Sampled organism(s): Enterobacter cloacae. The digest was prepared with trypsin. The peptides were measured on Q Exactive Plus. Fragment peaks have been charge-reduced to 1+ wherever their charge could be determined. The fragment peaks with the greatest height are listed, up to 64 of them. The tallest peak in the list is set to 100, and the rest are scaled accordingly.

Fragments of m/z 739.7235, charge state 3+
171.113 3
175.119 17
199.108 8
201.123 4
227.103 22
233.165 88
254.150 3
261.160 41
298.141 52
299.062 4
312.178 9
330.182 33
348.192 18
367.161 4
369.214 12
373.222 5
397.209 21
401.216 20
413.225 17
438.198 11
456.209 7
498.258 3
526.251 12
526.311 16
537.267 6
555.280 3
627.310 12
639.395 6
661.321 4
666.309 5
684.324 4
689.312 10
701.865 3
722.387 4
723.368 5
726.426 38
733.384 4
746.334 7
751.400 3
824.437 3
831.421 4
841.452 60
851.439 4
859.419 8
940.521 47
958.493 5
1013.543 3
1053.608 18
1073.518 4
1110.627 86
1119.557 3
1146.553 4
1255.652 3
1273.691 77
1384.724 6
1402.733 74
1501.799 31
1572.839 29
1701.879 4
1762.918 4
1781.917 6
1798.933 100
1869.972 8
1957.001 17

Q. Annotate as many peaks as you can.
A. 175.119 [y1 +R], 312.178 [y2 +H], 413.225 [y3 +T], 526.311 [y4 +L], 639.395 [y5 +I], 726.426 [y6 +S], 841.452 [y7 +D], 940.521 [y8 +V], 1053.608 [y9 +L], 1110.627 [y10 +G], 1273.691 [y11 +Y], 1402.733 [y12 +E], 701.865 [y12^2], 1501.799 [y13 +V], 751.400 [y13^2], 1572.839 [y14 +A], 1701.879 [y15 +E], 851.439 [y15^2], 1798.933 [y16 +P], 1869.972 [y17 +A], 1957.001 [y18 +S], 261.160 [b2 +FL], 348.192 [b3 +S], 1384.724 [y12-18], 1781.917 [y16-17], 330.182 [b3-18], 401.216 [b4-18], 627.310 [b6-18], 1146.553 [b11-18], 233.165 [a2], 171.113 [internal AV], 199.108 [internal PE-28], 201.123 [internal LS], 227.103 [internal PE], 298.141 [internal APE], 369.214 [internal LSAP], 397.209 [internal PEAV], 526.251 [internal PEAVE], 689.312 [internal PEAVEY]

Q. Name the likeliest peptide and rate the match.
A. FLSAPEAVEYGLVDSILTHR
ID confidence: 99%

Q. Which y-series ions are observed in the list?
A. y1, y2, y3, y4, y5, y6, y7, y8, y9, y10, y11, y12, y13, y14, y15, y16, y17 and y18.